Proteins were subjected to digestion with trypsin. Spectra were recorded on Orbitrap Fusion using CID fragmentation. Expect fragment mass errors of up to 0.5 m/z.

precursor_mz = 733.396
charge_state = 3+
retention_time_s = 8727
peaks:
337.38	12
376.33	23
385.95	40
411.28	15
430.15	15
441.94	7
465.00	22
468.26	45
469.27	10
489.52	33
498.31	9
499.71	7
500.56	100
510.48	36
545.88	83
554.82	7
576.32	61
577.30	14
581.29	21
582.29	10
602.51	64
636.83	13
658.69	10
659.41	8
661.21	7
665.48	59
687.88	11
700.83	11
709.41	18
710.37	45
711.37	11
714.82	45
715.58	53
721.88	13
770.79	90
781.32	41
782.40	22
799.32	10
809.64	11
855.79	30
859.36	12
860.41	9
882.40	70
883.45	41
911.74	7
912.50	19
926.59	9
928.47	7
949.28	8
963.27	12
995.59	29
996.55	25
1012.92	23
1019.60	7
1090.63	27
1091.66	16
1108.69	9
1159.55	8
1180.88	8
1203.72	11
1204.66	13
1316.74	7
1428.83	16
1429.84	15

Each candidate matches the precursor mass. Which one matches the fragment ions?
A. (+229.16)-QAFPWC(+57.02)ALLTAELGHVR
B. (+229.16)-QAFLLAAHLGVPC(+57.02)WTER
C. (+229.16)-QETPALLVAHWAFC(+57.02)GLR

A, (+229.16)-QAFPWC(+57.02)ALLTAELGHVR.

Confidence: confident, 99%
Explained peaks: b4++ = 337.38, y3 or b2-H2O = 411.28, y8++ = 441.94, y4 = 468.26, y4 isotope = 469.27, y9++ = 498.31, b6++ = 510.48, b7++ or y10-H2O++ = 545.88, y10++ = 554.82, b3 = 576.32, b3 isotope = 577.30, y5 = 581.29, y5 isotope = 582.29, b8++ = 602.51, b9++ = 658.69, y12-H2O++ = 661.21, b10++ = 709.41, y6 = 710.37, y6 isotope = 711.37, y7 = 781.32, y7 isotope = 782.40, b12++ = 809.64, b5 = 859.36, y8 = 882.40, y8 isotope = 883.45, b15++ = 963.27, y9 = 995.59, b16++ = 1012.92, b6 = 1019.60, b7 or y10-H2O = 1090.63, y10 = 1108.69, b8 = 1203.72, b9 = 1316.74